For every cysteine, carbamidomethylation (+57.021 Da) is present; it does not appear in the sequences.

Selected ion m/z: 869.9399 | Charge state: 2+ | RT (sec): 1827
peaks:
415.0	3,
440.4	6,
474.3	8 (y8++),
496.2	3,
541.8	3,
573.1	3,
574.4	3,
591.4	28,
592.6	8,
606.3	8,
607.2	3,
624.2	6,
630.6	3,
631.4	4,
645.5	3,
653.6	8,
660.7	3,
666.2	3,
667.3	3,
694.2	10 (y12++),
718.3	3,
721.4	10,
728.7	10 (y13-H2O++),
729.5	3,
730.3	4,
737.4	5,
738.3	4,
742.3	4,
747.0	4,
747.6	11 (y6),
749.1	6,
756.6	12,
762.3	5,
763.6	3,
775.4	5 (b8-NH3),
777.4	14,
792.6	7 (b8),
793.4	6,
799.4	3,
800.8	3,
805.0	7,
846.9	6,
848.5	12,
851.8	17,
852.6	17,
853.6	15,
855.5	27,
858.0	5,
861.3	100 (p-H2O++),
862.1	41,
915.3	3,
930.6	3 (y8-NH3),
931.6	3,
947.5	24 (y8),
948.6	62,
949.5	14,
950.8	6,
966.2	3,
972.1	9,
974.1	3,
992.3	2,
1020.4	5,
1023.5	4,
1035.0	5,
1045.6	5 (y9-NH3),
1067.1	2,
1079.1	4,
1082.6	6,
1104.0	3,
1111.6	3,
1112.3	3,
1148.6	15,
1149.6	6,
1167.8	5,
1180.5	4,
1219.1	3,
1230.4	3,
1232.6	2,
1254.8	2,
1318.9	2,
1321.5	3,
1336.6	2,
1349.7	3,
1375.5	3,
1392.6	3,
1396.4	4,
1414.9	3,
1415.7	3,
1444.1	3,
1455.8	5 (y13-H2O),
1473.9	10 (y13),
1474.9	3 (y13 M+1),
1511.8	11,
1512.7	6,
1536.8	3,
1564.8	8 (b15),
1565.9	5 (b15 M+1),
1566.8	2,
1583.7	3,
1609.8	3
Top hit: APPSPLNDAESLSERR (fair, 65%)

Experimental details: Sample species: Arabidopsis thaliana. Conditions of this sample: material: recombinant phototropin2 protein; genotype: wild type Phot2. Cleaved with trypsin. Fragmentation by CID; spectra measured on LTQ Orbitrap. Fragment masses are of low resolution, good to about 0.5 m/z.